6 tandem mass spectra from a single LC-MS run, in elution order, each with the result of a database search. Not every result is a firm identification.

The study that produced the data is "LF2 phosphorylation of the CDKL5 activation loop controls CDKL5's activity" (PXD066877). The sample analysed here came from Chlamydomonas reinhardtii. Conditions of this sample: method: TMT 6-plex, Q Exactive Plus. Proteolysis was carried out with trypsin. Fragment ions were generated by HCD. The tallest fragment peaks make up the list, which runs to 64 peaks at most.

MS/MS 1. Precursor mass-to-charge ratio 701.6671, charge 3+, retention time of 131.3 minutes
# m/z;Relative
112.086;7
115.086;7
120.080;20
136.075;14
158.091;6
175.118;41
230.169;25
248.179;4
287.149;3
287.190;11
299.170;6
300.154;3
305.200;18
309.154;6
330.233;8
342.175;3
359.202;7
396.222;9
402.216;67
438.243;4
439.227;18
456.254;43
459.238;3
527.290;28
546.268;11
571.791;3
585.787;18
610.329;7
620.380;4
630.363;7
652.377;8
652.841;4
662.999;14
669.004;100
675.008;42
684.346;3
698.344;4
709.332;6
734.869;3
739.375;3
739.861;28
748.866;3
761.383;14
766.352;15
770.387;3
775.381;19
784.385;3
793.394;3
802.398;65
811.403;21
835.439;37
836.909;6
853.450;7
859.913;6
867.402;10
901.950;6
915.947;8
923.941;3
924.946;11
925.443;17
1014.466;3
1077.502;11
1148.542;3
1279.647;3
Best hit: (tmt)-GN(deam)GS(ph)YGTFRPQTAPPSR
Chance of being right: 0.85
Other contenders: none of these (0.15)
Bond coverage: 9 of 16
Species: Chlamydomonas reinhardtii
Observed mass: 2101.979 Da
Annotation:
mz,ion
112.086,Imm-R-NH3
120.080,Imm-F
136.075,Imm-Y
158.091,y1-NH3
175.118,y1
230.169,cleaved tag
287.190,b1
342.175,y3-NH3
359.202,y3
402.216,b2
438.243,y4-H2O
439.227,y4-NH3
456.254,y4
459.238,b3
527.290,y5
610.329,y6-H2O
669.004,p-H3PO4+++
739.375,y13++
739.861,b12-H3PO4++
775.381,b13-H3PO4++
802.398,y15-H3PO4++
835.439,y8-H2O
853.450,y8
859.913,y16-H3PO4++
915.947,b16-H3PO4++

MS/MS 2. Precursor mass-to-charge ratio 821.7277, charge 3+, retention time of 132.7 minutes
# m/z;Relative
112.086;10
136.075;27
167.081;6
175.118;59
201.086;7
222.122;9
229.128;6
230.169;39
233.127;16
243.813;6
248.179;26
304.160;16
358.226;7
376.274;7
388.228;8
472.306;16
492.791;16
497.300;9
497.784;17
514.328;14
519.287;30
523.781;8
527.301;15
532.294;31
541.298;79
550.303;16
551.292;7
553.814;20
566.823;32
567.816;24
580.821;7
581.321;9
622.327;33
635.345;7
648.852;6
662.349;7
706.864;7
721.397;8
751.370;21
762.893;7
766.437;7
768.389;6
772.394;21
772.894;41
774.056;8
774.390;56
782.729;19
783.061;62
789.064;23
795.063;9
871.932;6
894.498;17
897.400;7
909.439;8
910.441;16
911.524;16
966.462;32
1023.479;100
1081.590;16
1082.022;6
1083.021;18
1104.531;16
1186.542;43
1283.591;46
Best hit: (tmt)-QRPATAGT(ph)SPYGGSAEAYAAAR at M+1
Chance of being right: 0.60
Other contenders: (tmt)-QRPATAGTS(ph)PYGGSAEAYAAAR at M+1 (0.35)
Species: Chlamydomonas reinhardtii
Observed mass: 2462.161 Da (M+1 peak)
Annotation for the leading candidate:
mz,ion
112.086,Imm-R-NH3
136.075,Imm-Y
175.118,y1
201.086,int. AE
229.128,y2-NH3
230.169,cleaved tag
358.226,b1
388.228,y4
497.300,b2-NH3
497.784,b8-H3PO4++
514.328,b2
541.298,b9-H3PO4++
551.292,y5
622.327,y6
751.370,y7
766.437,b5-NH3
871.932,b16-H3PO4++
894.498,b7-NH3
909.439,y9
910.441,y9 iso1
911.524,b7
966.462,y10
1023.479,y11
1081.590,b9-H3PO4
1186.542,y12
1283.591,y13

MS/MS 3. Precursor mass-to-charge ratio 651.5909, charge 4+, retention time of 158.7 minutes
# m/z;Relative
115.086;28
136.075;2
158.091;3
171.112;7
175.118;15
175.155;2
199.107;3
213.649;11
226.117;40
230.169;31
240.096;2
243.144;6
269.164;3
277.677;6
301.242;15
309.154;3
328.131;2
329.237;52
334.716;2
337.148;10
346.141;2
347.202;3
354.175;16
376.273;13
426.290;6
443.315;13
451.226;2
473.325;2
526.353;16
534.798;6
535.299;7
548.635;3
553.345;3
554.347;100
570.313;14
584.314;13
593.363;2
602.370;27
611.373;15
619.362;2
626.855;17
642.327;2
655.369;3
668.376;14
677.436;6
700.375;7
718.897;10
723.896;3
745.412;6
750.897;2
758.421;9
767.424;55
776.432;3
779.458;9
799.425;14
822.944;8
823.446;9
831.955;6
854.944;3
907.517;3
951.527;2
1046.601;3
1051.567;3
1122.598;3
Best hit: (tmt)-VPQPQQPTM(ox)LAGTGIRPGT(ph)ATR at M+1
Chance of being right: 0.65
Other contenders: (tmt)-VPQPQQPTM(ox)LAGT(ph)GIRPGTATR at M+1 (0.25); (tmt)-VPQPQQPTM(ox)LAGTGIRPGTAT(ph)R at M+1 (0.10)
Species: Chlamydomonas reinhardtii
Observed mass: 2602.334 Da (M+1 peak)
Annotation for the leading candidate:
mz,ion
158.091,y1-NH3
171.112,int. GI
175.118,y1
199.107,int. PT
226.117,int. PQ
230.169,cleaved tag
301.242,a1
328.131,int. PTM(ox)-H2O
329.237,b1
346.141,int. PTM(ox)
347.202,y3
354.175,int. QPQ
426.290,b2
451.226,int. PQPQ
526.353,a3
534.798,y11-H3PO4++
535.299,y11-H3PO4++ iso1
554.347,b3
570.313,y12-H3PO4++
584.314,y6-H3PO4
700.375,y14-H3PO4++
750.897,y15-H3PO4++
779.458,b5
799.425,y16-H3PO4++
907.517,b6

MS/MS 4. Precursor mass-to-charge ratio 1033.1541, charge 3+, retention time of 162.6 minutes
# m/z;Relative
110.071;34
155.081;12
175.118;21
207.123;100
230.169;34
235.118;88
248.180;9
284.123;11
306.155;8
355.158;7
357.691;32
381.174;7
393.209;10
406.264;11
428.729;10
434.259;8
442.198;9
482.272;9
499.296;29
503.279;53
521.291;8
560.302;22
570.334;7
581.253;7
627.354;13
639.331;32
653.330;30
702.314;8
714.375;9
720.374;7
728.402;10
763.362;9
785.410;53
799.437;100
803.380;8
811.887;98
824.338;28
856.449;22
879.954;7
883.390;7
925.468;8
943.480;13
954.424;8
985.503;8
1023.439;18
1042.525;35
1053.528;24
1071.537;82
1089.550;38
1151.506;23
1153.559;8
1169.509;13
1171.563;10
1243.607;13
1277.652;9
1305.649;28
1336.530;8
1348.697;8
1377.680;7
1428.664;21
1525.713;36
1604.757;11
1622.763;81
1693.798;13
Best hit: (tmt)-GFS(ph)GPGAASQPHAPPGEAEGADATGAPGGLR at M+1
Chance of being right: 0.99
Bond coverage: 17 of 30
Species: Chlamydomonas reinhardtii
Observed mass: 3096.440 Da (M+1 peak)
Annotation:
mz,ion
110.071,Imm-H
155.081,int. GP
175.118,y1
207.123,int. PH-CO
230.169,cleaved tag
235.118,int. PH
284.123,int. PGE
306.155,int. PHA
355.158,int. PGEA
381.174,int. PPGE
406.264,a2
434.259,b2
482.272,y5-NH3
499.296,y5
503.279,b3-H3PO4
560.302,b4-H3PO4
570.334,y6
581.253,int. PPGEAE
627.354,y7
653.330,b12-H3PO4++
702.314,b12++
714.375,b6-H3PO4
728.402,y8
763.362,y17++
785.410,b7-H3PO4
799.437,y9
803.380,y18-NH3++
811.887,y18++
856.449,b8-H3PO4
883.390,b7
943.480,b9-H3PO4
954.424,b8
985.503,y11
1023.439,b9-H2O
1042.525,y12
1071.537,b10-H3PO4
1151.506,b10-H2O
1153.559,y13-H2O
1169.509,b10
1171.563,y13
1305.649,b12-H3PO4
1428.664,y16
1525.713,y17
1604.757,y18-H2O
1622.763,y18
1693.798,y19

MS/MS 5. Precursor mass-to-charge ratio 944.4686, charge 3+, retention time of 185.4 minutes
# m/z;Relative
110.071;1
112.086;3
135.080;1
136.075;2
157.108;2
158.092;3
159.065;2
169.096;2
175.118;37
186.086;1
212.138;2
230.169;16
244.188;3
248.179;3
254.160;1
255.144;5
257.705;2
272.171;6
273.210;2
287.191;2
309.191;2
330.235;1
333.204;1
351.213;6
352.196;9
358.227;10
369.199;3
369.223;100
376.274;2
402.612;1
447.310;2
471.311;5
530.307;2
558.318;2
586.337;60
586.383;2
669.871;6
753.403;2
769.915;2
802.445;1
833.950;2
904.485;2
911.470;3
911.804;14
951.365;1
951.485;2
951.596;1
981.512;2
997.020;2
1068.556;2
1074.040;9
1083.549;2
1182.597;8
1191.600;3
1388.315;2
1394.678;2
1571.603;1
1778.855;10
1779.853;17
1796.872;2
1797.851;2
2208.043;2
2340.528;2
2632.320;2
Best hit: (tmt)-GALDPYLRGPS(ph)GGGGVAAAGGAAGGDPPR at M+1
Chance of being right: 0.90
Bond coverage: 9 of 28
Species: Chlamydomonas reinhardtii
Observed mass: 2830.384 Da (M+1 peak)
Annotation:
mz,ion
112.086,Imm-R-NH3
136.075,Imm-Y
157.108,y1-H2O
158.092,y1-NH3
175.118,y1
186.086,int. AGG
230.169,cleaved tag
254.160,y2-H2O
255.144,y2-NH3
272.171,y2
287.191,b1
330.235,a2
351.213,y3-H2O
352.196,y3-NH3
358.227,b2
369.223,y3
471.311,b3
530.307,int. PYLR
558.318,b8++
586.337,b4
669.871,b11-H3PO4++
904.485,b18-H3PO4++
911.470,p-H3PO4+++
911.804,p-H3PO4+++ iso1
997.020,b21-H3PO4++
1074.040,y25-H3PO4++
1182.597,b26-H3PO4++
1394.678,y18

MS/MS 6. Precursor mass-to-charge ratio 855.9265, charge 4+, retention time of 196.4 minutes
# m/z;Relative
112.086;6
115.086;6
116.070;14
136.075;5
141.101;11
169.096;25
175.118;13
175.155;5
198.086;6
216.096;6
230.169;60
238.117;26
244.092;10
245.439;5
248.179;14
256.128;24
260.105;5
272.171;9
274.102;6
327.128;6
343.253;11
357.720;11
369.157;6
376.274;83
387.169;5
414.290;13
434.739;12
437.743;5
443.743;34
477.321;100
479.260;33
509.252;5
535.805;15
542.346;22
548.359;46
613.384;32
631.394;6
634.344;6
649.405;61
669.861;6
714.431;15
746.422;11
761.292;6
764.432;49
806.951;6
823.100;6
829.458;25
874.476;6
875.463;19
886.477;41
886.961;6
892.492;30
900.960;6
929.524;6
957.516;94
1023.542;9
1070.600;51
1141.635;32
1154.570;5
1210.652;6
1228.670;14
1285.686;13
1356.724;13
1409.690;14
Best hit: (tmt)-IAQATDGALASGAM(ox)GT(ph)GVLPASMMQDTATK(tmt) at M+1
Chance of being right: 0.90
Other contenders: (tmt)-IAQATDGALASGAM(ox)GTGVLPAS(ph)MMQDTATK(tmt) at M+1 (0.05)
Bond coverage: 21 of 29
Species: Chlamydomonas reinhardtii
Observed mass: 3419.677 Da (M+1 peak)
Annotation for the leading candidate:
mz,ion
141.101,int. PA-CO
169.096,int. PA
198.086,int. ASG-H2O
216.096,int. ASG
230.169,cleaved tag
238.117,int. PAS-H2O
244.092,int. QD
256.128,int. PAS
260.105,int. MQ
274.102,int. TDG
343.253,b1
376.274,y1
387.169,int. PASM
414.290,b2
437.743,y6-H2O++
477.321,y2
542.346,b3
548.359,y3
613.384,b4
631.394,y4-H2O
649.405,y4
714.431,b5
746.422,y5-H2O
764.432,y5
829.458,b6
874.476,y6-H2O
875.463,y6-NH3
886.477,b7
892.492,y6
929.524,a8
957.516,b8
1070.600,b9
1141.635,b10
1154.570,y8
1210.652,b11-H2O
1228.670,b11
1285.686,b12
1356.724,b13
1409.690,y11